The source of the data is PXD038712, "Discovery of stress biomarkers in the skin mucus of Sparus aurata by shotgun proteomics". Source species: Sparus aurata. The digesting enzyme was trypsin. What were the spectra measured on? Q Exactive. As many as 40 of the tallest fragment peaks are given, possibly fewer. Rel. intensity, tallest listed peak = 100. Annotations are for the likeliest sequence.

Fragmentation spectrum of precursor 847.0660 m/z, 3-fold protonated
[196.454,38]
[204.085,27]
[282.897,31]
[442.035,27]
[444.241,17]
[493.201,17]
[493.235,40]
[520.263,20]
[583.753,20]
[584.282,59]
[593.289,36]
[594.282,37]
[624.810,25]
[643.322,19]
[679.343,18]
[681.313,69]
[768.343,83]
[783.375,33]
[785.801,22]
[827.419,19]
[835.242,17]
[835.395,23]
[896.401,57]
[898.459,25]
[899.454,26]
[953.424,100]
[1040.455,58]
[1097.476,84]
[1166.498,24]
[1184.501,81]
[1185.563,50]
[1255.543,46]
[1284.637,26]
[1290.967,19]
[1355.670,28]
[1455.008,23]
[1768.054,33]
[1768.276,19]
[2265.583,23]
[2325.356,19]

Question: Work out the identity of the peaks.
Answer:
b4	444.241
y5	493.235
y14-H2O++	583.753
b13-H2O++	584.282
b13++	593.289
y6	594.282
y7	681.313
y8	768.343
b9	827.419
y10	896.401
b10	898.459
y11	953.424
y12	1040.455
y13	1097.476
y14-H2O	1166.498
y14	1184.501
b13	1185.563
y15	1255.543
b14	1284.637
b15	1355.670

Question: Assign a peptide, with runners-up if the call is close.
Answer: KLDSPGGATAGTEVASGSGGASSTGSSSR
ID confidence: 99%
Lower-ranked matches: nothing close